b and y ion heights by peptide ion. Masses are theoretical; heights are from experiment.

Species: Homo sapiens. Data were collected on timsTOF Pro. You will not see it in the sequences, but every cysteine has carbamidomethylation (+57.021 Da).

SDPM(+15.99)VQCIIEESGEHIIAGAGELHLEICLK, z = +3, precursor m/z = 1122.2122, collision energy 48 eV
447.154 60 b4
533.312 43 y4
546.223 73 b5
662.354 61 y5
674.281 100 b6
705.874 36 y13++
762.416 100 y14++
947.396 10 b8
977.948 62 b17++
980.520 67 y18++
1013.466 84 b18++
1024.036 40 y19++
1153.078 46 y21++
1209.620 53 y22++
1266.162 56 y23++
1410.207 41 y25++
1459.741 10 y26++
1636.909 49 y15

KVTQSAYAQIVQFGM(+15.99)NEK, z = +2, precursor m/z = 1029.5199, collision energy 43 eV
329.218 100 b3
390.198 29 y3
544.309 62 b5
594.255 69 y5
615.346 75 b6
741.324 37 y6
778.409 29 b7
849.446 46 b8
869.382 31 y7
968.451 71 y8
977.505 50 b9
1081.535 27 y9
1090.589 12 b10
1189.658 56 b11

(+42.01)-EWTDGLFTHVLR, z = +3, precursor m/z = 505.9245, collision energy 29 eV
262.669 71 y4++
288.203 63 y2
358.140 18 b2
386.727 87 y6++
387.271 46 y3
443.269 56 y7++
459.187 21 b3
471.780 87 y8++
524.330 59 y4
529.293 62 y9++
579.817 53 y10++
625.378 95 y5
631.236 17 b5
671.327 30 b11++
772.446 100 y6
885.531 41 y7
942.552 29 y8
1057.579 7 y9
1158.627 44 y10

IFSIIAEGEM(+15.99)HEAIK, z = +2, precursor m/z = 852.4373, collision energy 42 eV
260.197 16 y2
261.160 42 b2
331.234 14 y3
348.192 50 b3
460.277 14 y4
461.276 100 b4
574.360 16 b5
597.336 13 y5
645.397 15 b6
744.371 21 y6
774.440 10 b7
873.413 3 y7
930.435 18 y8
960.504 14 b9
1059.478 19 y9
1107.539 3 b10
1130.515 33 y10
1243.599 17 y11
1244.598 15 b11
1356.683 12 y12
1373.641 3 b12
1443.715 7 y13

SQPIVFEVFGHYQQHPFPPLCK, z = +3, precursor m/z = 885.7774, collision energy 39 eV
307.143 69 y2
313.151 21 b3
426.235 45 b4
429.731 67 y7++
498.260 100 y8++
517.280 62 y4
525.303 36 b5
614.333 47 y5
626.319 99 y10++
672.372 9 b6
761.401 28 y6
776.380 75 y12++
801.414 11 b7
804.891 46 y13++
858.454 33 y7
878.425 37 y14++
899.439 36 b15++
900.483 10 b8
927.959 57 y15++
992.480 30 y16++
1066.015 44 y17++
1115.549 41 y18++
1123.572 29 y9
1172.091 40 y19++
1220.617 37 y20++
1251.630 23 y10
1608.774 17 y13

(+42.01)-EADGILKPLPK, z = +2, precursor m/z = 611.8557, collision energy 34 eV
243.098 67 b2
244.166 92 y2
357.250 73 y3
358.124 66 b3
415.146 60 b4
454.302 77 y4
528.230 45 b5
582.397 57 y5
695.481 100 y6
769.409 9 b7
808.565 26 y7
865.587 28 y8
866.462 28 b8
979.546 51 b9
980.614 35 y9
1051.651 38 y10

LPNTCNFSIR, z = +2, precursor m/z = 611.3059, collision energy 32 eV
211.144 33 b2
325.187 74 b3
375.235 29 y3
522.303 42 y4
586.265 21 b5
636.346 100 y5
700.308 18 b6
796.377 50 y6
897.425 82 y7
934.409 16 b8
1011.468 83 y8
1108.520 30 y9

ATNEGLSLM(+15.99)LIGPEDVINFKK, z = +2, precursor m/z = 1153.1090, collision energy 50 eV
275.208 84 y2
416.178 69 b4
422.276 49 y3
536.319 71 y4
673.315 32 b7
748.472 51 y6
786.399 52 b8
933.435 56 b9
992.541 14 y8
1046.519 100 b10
1089.594 62 y9
1146.615 49 y10
1159.603 32 b11
1259.699 59 y11
1372.783 50 y12